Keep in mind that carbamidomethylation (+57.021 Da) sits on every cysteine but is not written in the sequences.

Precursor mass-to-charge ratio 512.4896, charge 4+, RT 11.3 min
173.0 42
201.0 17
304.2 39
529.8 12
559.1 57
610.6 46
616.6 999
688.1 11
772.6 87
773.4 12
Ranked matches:
#1 SIGDYHSTQPVKEGEDER: 90%
Mods: none; Molecular formula: C85H131N25O34; Calculated mass: 2045.9290 Da; Mass error: +0.1 ppm; Intensity explained: 86%; Bonds covered: 3 of 17; Neutral mass: 2045.929 Da; Stretches of unproven order: S1-I2, G3-D4, Y5-D16, E17-R18
Ion assignments:
304.2: y2
559.1: y14^3
616.6: y16^3
173.0: a2

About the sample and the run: Species sampled: Saccharomyces cerevisiae. Conditions of this sample: material: cell extract; extract: biotin switch avidin pull-down, SDS-PAGE, trypsin digest. Cleaved with trypsin. Tandem mass spectra were obtained on LTQ Orbitrap XL by means of CID fragmentation. Fragment m/z values are accurate only to about 0.5.